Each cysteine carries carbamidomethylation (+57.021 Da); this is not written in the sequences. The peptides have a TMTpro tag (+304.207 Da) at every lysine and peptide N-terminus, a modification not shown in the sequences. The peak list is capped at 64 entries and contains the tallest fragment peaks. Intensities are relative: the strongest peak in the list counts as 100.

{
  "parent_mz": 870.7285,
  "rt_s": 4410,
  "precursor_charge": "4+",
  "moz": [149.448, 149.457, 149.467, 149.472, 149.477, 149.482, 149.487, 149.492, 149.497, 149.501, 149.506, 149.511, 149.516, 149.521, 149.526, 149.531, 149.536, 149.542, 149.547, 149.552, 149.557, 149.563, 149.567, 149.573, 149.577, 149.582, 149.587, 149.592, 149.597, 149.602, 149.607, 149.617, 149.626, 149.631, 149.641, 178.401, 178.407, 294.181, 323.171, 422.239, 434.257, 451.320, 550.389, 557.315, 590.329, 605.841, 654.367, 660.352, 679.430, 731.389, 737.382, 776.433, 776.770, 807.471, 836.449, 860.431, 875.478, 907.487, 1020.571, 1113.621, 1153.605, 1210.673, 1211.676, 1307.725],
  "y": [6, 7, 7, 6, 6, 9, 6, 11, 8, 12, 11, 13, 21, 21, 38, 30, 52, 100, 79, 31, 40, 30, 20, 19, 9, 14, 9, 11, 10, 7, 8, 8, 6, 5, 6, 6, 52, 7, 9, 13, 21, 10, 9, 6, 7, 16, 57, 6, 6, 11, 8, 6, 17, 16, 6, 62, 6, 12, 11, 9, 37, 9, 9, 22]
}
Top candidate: EPEAEPPVPPQVSVEVALPPPAEHEVK
ID confidence: 0.90
Could also be: none in contention
Modifications: only the fixed ones
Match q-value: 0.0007
Source protein: Apoptotic chromatin condensation inducer in the nucleus (ACIN1, Q9UKV3)
Position in protein: 943-969
Order not fixed by the main ion series: P2-E3, P6-V8, P9-L18, P21-H24
Fragment assignments:
451.320  y1
550.389  y2
679.430  y3
1113.621  y7
557.315  y7^2
1210.673  y8
605.841  y8^2
1307.725  y9
654.367  y9^2
776.433  y19^3
434.257  b1
660.352  b3
731.389  b4
860.431  b5
1153.605  b8
294.181  int PPV
323.171  int PPQ
422.239  int VPPQ
1211.676  y8 13C

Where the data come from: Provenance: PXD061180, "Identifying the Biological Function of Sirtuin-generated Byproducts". Species sampled: Homo sapiens. Protease used: trypsin. Instrument and fragmentation method: Orbitrap Fusion Lumos, HCD.